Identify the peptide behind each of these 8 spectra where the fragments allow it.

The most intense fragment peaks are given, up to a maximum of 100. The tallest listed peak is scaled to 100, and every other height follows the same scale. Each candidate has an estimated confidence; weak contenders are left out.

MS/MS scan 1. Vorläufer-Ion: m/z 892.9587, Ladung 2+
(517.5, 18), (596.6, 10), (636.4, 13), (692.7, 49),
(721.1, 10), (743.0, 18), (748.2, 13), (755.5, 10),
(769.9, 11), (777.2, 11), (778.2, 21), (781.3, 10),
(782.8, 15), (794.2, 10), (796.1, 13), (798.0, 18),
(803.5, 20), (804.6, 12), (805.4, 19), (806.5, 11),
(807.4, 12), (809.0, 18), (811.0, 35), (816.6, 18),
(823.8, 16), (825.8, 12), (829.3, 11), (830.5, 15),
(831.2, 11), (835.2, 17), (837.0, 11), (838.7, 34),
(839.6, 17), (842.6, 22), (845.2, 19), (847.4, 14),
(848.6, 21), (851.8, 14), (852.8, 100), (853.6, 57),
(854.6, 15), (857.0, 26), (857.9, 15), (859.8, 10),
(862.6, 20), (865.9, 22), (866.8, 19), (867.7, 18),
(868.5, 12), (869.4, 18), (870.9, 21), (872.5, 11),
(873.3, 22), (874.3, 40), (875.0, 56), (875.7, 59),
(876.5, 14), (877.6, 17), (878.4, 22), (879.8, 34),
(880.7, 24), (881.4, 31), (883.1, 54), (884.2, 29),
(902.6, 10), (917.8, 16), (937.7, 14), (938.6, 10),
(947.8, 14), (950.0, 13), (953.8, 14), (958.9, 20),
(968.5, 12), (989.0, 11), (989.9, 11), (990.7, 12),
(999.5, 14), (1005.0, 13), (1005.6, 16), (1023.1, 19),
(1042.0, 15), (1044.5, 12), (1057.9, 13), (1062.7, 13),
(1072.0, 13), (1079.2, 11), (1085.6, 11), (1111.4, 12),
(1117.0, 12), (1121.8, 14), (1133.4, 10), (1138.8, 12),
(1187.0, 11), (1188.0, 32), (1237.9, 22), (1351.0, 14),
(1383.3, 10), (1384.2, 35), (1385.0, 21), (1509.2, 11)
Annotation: no ion series assigned
Top candidate: no peptide assigned

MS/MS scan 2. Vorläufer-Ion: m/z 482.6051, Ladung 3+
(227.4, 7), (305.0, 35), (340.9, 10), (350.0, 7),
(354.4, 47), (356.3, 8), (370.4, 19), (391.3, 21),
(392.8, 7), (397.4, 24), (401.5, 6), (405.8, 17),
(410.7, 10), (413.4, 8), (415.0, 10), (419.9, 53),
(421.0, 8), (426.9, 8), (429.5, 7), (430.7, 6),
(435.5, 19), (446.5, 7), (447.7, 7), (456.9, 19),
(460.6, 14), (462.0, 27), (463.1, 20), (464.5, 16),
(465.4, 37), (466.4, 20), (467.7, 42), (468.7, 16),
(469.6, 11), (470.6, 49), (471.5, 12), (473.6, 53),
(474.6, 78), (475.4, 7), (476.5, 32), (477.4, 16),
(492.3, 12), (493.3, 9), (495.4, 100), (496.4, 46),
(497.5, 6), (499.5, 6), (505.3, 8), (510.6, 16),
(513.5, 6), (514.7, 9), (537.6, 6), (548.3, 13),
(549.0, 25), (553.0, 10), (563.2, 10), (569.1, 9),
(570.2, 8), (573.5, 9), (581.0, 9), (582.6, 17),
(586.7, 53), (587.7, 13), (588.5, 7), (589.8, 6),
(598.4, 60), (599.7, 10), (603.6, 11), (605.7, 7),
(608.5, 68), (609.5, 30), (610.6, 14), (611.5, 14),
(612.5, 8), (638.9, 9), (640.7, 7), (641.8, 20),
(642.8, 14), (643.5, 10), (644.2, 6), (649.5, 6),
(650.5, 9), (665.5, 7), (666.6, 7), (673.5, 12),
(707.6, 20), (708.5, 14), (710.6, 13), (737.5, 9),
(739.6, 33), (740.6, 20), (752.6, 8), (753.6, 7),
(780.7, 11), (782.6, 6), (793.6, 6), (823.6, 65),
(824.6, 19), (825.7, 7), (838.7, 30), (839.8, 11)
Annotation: y5(2+) (305.0) | y6(2+) (354.4) | b7(2+) (370.4) | b8(2+) (419.9) | b9(2+) (476.5) | y4 (495.4) | b11(2+) (569.1) | y5 (608.5) | y5 13C (609.5) | b6 (640.7) | b12(2+) or y12-H2O(2+) (650.5) | y6 (707.6) | b7 (739.6) | b7 13C (740.6) | b8 (838.7) | b8 13C (839.8)
Top candidate: KPALDDVVLGQYK (0.25)

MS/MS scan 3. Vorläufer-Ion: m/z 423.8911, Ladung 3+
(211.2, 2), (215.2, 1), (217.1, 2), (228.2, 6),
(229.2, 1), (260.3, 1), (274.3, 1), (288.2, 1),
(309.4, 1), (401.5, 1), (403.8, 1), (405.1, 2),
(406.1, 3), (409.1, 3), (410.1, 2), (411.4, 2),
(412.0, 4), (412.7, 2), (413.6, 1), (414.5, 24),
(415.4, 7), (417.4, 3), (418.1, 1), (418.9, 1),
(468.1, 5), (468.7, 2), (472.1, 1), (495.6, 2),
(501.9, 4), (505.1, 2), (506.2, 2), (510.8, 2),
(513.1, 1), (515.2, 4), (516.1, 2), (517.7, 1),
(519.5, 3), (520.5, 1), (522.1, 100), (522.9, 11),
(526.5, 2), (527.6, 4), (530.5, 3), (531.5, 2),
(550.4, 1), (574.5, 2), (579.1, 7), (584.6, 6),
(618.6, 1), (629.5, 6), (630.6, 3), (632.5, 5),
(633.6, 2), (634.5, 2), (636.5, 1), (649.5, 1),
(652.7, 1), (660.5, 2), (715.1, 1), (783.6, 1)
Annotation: no ion series assigned
Top candidate: no reliable match

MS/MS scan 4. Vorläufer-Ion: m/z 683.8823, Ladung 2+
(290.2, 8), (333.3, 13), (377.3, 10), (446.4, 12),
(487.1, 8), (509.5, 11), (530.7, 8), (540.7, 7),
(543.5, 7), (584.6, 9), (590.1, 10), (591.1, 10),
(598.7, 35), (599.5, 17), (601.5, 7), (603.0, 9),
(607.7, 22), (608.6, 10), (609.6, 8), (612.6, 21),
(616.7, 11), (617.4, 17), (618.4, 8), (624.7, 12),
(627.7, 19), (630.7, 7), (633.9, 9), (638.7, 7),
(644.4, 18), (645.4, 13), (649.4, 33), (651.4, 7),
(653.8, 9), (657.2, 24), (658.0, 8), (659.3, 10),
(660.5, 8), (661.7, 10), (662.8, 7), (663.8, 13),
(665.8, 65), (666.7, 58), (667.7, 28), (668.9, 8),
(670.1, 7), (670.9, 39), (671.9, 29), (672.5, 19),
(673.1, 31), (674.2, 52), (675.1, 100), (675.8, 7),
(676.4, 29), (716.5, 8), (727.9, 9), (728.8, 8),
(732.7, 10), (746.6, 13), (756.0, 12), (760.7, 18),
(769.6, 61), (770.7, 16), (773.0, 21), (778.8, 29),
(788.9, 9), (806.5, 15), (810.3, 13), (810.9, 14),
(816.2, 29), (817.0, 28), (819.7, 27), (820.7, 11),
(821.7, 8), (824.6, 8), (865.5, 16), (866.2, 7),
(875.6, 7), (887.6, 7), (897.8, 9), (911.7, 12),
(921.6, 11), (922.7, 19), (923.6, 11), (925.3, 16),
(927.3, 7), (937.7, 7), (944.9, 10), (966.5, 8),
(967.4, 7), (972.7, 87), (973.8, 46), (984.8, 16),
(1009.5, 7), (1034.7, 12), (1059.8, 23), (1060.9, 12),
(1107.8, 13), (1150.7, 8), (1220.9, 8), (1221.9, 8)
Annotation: y5 (543.5) | y11(2+) (598.7) | y6 (672.5) | precursor-H2O(2+) (675.1) | y7 (769.6) | y7 13C (770.7) | b8-H2O (806.5) | b8 (824.6) | y9-H2O (966.5)
Top candidate: LGPDSKPESPVIK (0.90)
Chemical formula: C61H103N15O20
Error: -0.2 ppm
Taxon: Selaginella moellendorffii
Order not shown by the fragments: L1-G2, P3-K6, S9-K13

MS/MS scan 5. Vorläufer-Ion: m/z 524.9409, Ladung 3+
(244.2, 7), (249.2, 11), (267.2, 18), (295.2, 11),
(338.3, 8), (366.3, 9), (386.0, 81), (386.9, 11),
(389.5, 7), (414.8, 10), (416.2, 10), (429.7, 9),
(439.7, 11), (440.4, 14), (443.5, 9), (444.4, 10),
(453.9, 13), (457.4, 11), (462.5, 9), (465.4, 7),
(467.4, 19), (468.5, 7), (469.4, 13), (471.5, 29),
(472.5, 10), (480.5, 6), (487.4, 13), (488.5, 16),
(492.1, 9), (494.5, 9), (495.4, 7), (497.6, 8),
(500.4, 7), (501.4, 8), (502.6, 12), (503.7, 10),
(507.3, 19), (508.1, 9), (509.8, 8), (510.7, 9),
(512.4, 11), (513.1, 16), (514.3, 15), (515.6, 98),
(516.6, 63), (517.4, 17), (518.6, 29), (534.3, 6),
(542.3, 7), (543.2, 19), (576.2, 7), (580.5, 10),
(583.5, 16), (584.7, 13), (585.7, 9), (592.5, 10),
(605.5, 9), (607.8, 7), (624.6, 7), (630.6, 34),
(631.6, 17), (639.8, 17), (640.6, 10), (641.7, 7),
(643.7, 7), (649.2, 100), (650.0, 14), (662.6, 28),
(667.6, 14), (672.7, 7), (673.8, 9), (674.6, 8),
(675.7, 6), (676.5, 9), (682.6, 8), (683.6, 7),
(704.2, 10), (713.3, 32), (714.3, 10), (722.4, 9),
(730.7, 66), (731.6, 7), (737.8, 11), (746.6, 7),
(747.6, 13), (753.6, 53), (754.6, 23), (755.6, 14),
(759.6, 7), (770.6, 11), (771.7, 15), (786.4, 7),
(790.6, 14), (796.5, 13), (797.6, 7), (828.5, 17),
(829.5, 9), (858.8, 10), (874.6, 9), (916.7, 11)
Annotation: a2 (249.2) | y2 (338.3) | b7(2+) or y7-H2O(2+) (453.9) | y3 (467.4) | y3 13C (468.5) | y10(2+) (649.2) | y11(2+) (730.7) | y6 (796.5) | y6 13C (797.6)
Top candidate: IYKPFQESIEYR (0.80)

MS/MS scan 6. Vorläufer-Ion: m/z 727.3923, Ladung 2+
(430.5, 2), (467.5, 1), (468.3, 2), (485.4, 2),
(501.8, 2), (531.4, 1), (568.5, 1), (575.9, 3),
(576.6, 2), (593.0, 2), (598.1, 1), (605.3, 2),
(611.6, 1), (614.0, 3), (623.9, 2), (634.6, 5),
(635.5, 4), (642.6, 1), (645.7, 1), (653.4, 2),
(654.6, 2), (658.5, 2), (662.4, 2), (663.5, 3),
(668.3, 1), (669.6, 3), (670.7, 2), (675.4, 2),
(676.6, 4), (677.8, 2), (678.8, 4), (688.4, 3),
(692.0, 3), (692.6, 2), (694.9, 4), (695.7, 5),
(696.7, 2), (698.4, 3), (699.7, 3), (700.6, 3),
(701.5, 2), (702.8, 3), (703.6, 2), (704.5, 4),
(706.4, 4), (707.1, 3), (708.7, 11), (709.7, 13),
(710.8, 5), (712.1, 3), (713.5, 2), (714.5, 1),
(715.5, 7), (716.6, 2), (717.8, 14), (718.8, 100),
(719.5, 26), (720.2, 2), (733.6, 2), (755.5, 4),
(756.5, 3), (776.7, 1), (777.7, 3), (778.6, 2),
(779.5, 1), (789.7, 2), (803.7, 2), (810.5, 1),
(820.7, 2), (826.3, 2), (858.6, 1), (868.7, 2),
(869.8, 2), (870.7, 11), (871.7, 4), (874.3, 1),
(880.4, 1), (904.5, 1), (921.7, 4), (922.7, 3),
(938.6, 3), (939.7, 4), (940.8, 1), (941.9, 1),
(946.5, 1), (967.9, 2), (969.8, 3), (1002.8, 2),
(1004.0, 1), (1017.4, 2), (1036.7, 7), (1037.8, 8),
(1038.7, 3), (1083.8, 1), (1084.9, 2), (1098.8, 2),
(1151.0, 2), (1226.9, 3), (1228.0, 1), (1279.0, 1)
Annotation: y6 (634.6) | b6-NH3 (704.5) | y7-H2O (715.5) | precursor-H2O(2+) (718.8) | b7-NH3 (803.7) | y8 (870.7) | y8 13C (871.7) | b8 (921.7) | b8 13C (922.7) | y9 (969.8) | y11 (1226.9) | y11 13C (1228.0)
Top candidate: QVQEVHVTTSLGR (0.85)
Chemical formula: C61H104N20O21
Error: +1.1 ppm
Taxon: Selaginella moellendorffii
Order not shown by the fragments: Q1-V2, Q3-E4, H6-V7, T9-R13

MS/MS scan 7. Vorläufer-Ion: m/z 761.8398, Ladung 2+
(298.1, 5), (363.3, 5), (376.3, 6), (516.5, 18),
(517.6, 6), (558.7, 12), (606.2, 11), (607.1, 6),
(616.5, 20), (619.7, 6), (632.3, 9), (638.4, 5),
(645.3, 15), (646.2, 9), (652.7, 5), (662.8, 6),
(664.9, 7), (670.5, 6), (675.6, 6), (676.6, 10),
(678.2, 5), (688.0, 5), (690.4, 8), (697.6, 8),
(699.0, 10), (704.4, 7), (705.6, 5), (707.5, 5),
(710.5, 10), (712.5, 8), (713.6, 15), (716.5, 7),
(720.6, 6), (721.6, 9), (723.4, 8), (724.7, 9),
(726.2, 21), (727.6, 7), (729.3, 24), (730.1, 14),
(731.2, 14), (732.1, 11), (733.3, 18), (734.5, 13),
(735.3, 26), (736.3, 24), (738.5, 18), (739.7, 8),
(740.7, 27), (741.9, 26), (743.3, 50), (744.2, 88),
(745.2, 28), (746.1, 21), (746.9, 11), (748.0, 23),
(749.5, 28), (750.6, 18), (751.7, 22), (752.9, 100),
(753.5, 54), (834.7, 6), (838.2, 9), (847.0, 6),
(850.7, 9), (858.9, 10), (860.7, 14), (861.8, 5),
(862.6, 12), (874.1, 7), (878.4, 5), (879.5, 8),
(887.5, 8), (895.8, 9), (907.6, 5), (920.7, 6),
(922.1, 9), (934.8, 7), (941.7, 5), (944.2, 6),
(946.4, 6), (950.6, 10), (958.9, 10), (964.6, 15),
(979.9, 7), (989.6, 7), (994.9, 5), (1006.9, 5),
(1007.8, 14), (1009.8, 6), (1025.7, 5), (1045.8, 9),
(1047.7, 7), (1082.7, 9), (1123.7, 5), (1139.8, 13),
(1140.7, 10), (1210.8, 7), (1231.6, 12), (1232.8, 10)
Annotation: no ion series assigned
Top candidate: no reliable match

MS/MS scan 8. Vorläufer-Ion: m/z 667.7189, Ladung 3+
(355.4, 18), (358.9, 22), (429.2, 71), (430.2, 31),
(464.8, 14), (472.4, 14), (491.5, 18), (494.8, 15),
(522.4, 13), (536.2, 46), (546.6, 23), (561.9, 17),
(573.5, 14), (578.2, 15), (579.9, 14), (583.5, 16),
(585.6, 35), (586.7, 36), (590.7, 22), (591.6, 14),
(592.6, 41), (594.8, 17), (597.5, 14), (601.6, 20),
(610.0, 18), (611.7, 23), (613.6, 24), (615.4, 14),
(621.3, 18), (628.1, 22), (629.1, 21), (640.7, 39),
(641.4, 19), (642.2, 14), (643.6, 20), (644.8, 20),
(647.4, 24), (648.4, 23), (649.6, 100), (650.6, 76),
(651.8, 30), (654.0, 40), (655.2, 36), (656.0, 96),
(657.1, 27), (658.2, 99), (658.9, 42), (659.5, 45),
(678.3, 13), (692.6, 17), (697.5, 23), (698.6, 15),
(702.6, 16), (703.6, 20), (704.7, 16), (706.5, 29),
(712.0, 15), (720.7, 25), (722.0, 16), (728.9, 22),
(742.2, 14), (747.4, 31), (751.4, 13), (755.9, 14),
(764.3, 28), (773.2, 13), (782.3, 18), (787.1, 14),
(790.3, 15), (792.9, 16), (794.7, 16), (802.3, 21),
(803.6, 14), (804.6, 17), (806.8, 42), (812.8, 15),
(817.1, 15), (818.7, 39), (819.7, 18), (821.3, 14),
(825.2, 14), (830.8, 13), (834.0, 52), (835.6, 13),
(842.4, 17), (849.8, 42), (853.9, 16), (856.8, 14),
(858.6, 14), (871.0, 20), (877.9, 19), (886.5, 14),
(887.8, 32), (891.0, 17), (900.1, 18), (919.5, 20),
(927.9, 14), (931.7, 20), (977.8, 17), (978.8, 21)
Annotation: b9(2+) (536.2) | y11(2+) (573.5) | b10(2+) (592.6) | b12(2+) (706.5) | b13(2+) (755.9) | b14(2+) (806.8) | b15(2+) (849.8) | y9 (931.7)
Top candidate: LQDRFPVTLLDLVTSVGK (0.35)

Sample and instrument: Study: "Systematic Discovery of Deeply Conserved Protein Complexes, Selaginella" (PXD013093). Taxon: Selaginella moellendorffii. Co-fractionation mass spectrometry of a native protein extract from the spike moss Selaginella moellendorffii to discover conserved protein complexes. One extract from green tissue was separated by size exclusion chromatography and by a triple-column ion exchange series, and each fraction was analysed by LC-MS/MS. Proteolysis was carried out with trypsin. The mass spectrometer was Orbitrap Fusion Lumos. Expect fragment mass errors of up to 0.5 m/z.